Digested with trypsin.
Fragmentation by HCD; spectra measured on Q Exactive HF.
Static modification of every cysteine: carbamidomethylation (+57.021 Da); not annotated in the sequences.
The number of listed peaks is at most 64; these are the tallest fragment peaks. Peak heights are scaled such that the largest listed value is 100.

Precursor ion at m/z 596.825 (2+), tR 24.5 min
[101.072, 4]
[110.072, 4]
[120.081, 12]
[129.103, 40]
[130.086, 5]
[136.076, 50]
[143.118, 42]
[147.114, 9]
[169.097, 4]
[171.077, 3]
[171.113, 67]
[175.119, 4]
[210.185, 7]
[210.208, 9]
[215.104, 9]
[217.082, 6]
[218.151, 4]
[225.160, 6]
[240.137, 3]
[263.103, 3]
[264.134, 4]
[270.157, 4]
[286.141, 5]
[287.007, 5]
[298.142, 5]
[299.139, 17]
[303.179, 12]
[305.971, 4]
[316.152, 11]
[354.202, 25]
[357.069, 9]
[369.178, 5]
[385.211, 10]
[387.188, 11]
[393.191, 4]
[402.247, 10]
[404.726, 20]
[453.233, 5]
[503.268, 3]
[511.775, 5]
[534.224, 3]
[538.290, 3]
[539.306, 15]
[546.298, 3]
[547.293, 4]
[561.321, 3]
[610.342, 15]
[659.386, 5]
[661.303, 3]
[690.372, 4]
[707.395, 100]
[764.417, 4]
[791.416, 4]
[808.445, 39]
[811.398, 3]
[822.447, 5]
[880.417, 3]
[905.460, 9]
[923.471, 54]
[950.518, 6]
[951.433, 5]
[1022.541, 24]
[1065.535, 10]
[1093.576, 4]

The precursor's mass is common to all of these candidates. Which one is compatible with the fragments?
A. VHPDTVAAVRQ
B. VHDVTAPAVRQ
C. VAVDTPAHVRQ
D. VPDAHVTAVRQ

Option C, VAVDTPAHVRQ.

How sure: 99%
Ion assignments:
303.18: y2
402.25: y3
539.31: y4
610.34: y5
707.40: y6
354.20: y6^2
808.45: y7
404.73: y7^2
923.47: y8
1022.54: y9
511.78: y9^2
1093.58: y10
547.29: y10^2
171.11: b2
385.21: b4
690.37: y6-17
905.46: y8-18
453.23: y8-18^2
538.29: y10-18^2
143.12: a2
169.10: internal PA
215.10: internal VD
217.08: internal DT
286.14: internal AVD
298.14: internal VDT-18
316.15: internal VDT
387.19: internal AVDT
101.07: Imm-Q
110.07: Imm-H